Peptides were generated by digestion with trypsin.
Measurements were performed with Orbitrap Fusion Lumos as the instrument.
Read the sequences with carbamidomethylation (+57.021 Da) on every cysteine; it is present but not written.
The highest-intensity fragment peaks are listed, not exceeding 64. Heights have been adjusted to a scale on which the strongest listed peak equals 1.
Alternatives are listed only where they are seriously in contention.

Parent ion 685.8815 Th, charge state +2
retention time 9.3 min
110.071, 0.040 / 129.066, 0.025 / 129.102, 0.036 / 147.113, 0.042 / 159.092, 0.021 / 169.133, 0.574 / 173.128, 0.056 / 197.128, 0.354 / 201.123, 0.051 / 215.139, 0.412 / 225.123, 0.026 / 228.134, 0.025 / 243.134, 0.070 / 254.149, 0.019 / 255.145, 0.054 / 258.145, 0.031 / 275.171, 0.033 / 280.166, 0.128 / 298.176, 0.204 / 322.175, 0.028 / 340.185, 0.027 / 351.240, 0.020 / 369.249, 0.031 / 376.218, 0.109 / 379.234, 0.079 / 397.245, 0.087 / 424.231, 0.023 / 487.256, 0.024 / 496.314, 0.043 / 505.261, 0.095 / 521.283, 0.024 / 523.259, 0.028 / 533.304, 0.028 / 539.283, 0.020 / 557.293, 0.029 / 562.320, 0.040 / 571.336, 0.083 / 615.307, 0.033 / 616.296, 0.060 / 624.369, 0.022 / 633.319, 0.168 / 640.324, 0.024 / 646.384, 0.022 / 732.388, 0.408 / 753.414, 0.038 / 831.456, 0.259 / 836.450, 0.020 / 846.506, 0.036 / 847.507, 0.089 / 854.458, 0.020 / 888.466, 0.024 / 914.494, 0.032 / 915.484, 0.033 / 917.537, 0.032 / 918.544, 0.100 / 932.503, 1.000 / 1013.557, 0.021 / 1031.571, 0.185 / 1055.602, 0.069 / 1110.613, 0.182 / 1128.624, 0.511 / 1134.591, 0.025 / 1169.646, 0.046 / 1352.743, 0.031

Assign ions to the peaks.
- y1+ +K, 147.113
- y2+ +Q, 275.171
- y3+ +T, 376.218
- y4+ +E, 505.261
- y5+ +Q, 633.319
- y6+ +V, 732.388
- y7+ +V, 831.456
- y8+ +T, 932.503
- y9+ +V, 1031.571
- y10+ +P, 1128.624
- b2+ +EI, 243.134
- b3+ +P, 340.185
- y1-H2O+, 129.102
- y2-NH3+, 258.145
- y4-H2O+, 487.256
- y5-H2O+, 615.307
- y5-NH3+, 616.296
- y8-H2O+, 914.494
- y8-NH3+, 915.484
- y9-H2O+, 1013.557
- y10-H2O+, 1110.613
- b2-H2O+, 225.123
- b3-H2O+, 322.175
- a2+, 215.139
- int PV-CO, 169.133
- int VT-CO, 173.128
- int PV, 197.128
- int VT, 201.123
- int VQ, 228.134
- int PVT-H2O, 280.166
- int PVT, 298.176
- int PVTV, 397.245
- int PVTVV, 496.314
- int PVTVVQ, 624.369

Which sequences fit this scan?
EIPVTVVQETQK (firm, 99%)

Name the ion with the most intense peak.
m/z 932.503 is labelled y8+, which refers to the last 8 residues (TVVQETQK), charge 1+.

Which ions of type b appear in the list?
b2 and b3.